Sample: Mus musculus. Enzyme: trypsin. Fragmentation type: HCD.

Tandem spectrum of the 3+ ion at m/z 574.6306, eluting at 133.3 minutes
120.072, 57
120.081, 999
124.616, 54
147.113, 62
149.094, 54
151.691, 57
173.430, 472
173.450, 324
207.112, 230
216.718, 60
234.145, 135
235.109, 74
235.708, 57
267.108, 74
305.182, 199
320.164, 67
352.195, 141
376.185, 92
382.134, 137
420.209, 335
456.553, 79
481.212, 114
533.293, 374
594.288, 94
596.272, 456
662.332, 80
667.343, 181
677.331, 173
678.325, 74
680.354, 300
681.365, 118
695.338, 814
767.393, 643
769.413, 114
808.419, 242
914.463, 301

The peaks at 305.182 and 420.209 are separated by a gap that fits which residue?
With a residue mass of 115.027, aspartate (D) matches the gap of 115.027.

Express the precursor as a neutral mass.
Take the m/z, subtract 1.00728, multiply what remains by 3, and you get 1720.870 Da.

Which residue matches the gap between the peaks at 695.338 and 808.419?
gap=113.081; residue=leucine or isoleucine (L/I); residue mass=113.084

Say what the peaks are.
147.113	y1
234.145	y2
305.182	y3
420.209	y4
533.293	y5
767.393	y7
914.463	y8
352.195	b3
596.272	b5
695.338	b6
808.419	b7
677.331	b6-H2O
667.343	a6
207.112	internal FS-CO
235.109	internal FS
267.108	internal HE
376.185	internal FLD
382.134	internal HED
120.081	imm F

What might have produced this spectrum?
TIHEDVLFSFLDASK
Reliability: almost certain

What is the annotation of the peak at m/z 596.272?
The identity of the m/z 596.272 peak is b5: the first 5 residues (TIHED), charge 1+.

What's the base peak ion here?
The peak at m/z 120.081 is assigned to imm F, which represents the immonium ion of phenylalanine.

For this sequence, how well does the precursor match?
The m/z should be 574.6297 in theory, so the error is +1.6 ppm.

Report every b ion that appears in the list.
b3, b5, b6 and b7.